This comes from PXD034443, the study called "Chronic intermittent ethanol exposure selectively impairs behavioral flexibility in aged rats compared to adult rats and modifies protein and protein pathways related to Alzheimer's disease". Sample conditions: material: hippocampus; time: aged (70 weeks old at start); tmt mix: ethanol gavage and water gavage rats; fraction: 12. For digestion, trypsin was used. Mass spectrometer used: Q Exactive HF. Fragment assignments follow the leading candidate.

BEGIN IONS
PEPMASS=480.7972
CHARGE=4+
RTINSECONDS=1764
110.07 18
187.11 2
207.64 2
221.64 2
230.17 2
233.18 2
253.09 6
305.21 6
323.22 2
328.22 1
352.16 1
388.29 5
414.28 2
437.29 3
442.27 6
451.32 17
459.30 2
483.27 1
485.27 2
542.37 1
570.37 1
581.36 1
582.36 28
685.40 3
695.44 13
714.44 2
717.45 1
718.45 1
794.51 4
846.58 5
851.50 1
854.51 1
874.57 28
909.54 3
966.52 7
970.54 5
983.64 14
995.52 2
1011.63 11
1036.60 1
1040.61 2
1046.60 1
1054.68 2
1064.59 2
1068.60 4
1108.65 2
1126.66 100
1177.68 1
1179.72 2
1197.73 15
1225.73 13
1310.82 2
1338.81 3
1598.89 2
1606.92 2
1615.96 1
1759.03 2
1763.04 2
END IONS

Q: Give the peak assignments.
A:
mz,ion
451.32,y1 +K[TMTpro]
582.36,y2 +M
695.44,y3 +I
794.51,y4 +V
909.54,y5 +D
1046.60,y6 +H
442.27,b1 +[TMTpro]-H
221.64,b1++
874.57,b2 +K[TMTpro]
1011.63,b3 +H
1126.66,b4 +D
1225.73,b5 +V
1338.81,b6 +I
1108.65,b4-H2O
414.28,a1
846.58,a2
983.64,a3
1197.73,a5
1310.82,a6
253.09,int. HD
352.16,int. HDV
542.37,int. K[TMTpro]H-CO
570.37,int. K[TMTpro]H
685.40,int. K[TMTpro]HD
110.07,imm. H
305.21,intact tag

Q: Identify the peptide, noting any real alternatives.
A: [TMTpro]-HK[TMTpro]HDVIMK[TMTpro] (near certain, 99%)